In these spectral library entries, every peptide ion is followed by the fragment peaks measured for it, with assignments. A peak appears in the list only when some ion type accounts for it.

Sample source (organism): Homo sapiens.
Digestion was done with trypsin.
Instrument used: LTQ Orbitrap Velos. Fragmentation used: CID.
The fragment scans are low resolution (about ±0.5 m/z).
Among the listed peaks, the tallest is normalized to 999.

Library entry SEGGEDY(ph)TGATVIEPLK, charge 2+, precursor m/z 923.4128
357.2 562 (y3), 468.2 282 (y4-H2O), 486.3 335 (y4), 599.4 692 (y5), 698.6 363 (y6), 799.7 977 (y7), 800.5 513 (y7 13C), 815.6 611 (y15²⁺), 818.3 245 (b7), 853.5 189 (y8-NH3)
1028.7 999 (y10), 1271.8 457 (y11), 1342.5 243 (b13-H2O), 1360.5 280 (b13), 1386.8 216 (y12), 1387.8 227 (y12 13C), 1489.8 288 (b14)
Est. probability: 0.99